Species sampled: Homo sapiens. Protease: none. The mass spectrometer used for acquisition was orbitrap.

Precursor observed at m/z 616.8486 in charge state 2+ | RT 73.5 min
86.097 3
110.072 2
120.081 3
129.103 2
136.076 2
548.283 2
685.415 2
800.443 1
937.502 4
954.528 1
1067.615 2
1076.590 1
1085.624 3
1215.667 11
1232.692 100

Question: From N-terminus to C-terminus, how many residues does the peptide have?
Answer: 9 residues long.

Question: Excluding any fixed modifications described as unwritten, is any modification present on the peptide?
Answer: No, none to report.

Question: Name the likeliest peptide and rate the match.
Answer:
- RYIDRIHIF, probability 0.99

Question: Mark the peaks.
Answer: 1232.692 parent, 937.502 b(7)-NH3, 86.097 immonium L/I, 120.081 immonium F, 548.283 b(4), 1067.615 b(8), 136.076 immonium Y, 685.415 y(5), 110.072 immonium H, 954.528 b(7), 800.443 y(6), 1076.590 y(8)

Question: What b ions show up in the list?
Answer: b4, b7 and b8.